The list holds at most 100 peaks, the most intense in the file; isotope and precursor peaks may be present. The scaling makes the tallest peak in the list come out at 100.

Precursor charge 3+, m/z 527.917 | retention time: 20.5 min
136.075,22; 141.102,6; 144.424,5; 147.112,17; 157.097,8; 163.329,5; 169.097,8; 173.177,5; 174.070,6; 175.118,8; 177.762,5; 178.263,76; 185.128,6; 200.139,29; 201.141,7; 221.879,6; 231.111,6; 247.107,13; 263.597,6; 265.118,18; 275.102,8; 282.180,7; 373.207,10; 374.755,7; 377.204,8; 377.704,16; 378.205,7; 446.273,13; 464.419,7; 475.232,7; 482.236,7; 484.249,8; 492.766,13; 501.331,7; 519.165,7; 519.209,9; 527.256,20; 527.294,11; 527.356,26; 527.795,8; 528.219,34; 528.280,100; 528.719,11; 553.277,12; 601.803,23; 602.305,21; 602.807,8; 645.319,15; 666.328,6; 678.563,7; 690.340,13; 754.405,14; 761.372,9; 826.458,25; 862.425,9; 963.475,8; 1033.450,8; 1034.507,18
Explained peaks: 147.112 y1+ | 446.273 y5+ | 690.340 y7+ | 761.372 y8+ | 862.425 y9+ | 963.475 y10+ | 482.236 y10++ | 1034.507 y11+ | 553.277 y12++ | 601.803 y13++ | 645.319 y14++ | 275.102 b2-H2O+ | 265.118 a2+ | 136.075 Y immonium | 602.305 y13++ iso1 | 602.807 y13++ iso2
ID: EYSPAATTAEN(+0.98)GGGKK
Estimated confidence: 98%
Calculated monoisotopic mass: 1580.7318 Da | Explained intensity: 27% | Protein: Sodium/potassium-transporting ATPase subunit alpha (ATP1A2, A0A096ML67) | Residues: 8-23 | Order taken from the database: E1-Y2, E10-N11, G12-K15

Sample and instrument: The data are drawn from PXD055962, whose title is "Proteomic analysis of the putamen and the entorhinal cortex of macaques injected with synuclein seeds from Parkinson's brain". Recorded for this sample: organism: Papio (baboon). Digestion was done with trypsin. Instrument: Orbitrap Fusion Lumos, HCD.